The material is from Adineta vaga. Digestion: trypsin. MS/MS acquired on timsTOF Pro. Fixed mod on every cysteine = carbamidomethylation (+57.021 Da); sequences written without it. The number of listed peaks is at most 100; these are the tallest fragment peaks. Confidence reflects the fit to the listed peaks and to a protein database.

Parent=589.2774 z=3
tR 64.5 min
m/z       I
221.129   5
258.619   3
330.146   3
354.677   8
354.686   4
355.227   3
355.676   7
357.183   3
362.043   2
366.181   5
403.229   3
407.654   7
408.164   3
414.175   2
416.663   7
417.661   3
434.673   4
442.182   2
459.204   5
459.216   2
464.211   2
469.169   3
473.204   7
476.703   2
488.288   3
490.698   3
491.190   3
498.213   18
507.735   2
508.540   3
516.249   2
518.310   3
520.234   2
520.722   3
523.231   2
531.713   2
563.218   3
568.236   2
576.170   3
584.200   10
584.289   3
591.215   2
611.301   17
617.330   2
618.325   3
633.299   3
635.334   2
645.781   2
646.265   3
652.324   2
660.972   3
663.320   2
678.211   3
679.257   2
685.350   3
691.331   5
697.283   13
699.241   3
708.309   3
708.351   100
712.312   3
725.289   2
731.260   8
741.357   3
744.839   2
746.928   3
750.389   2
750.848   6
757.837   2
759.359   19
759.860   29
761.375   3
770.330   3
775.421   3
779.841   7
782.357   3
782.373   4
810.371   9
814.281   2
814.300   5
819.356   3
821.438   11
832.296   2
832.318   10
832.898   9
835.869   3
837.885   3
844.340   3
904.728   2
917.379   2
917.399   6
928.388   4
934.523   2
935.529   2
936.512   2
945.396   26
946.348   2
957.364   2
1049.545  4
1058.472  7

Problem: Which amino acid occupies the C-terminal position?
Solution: Arginine, symbol R.

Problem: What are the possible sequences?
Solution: TFTDDHDLLPLCYR
Probability correct: 0.99
Alternative assignments: none close

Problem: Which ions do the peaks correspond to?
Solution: 498.213 [y3]; 611.301 [y4]; 708.351 [y5]; 354.677 [y5^2]; 821.438 [y6]; 934.523 [y7]; 1049.545 [y8]; 759.359 [y12^2]; 832.898 [y13^2]; 832.318 [b7]; 416.663 [b7^2]; 945.396 [b8]; 473.204 [b8^2]; 1058.472 [b9]; 691.331 [y5-17]; 750.848 [y12-17^2]; 814.300 [b7-18]; 407.654 [b7-18^2]; 221.129 [a2]; 917.399 [a8]; 366.181 [HDL internal]; 469.169 [TDDH internal]; 759.860 [y12^2 isotope]; 935.529 [y7 isotope]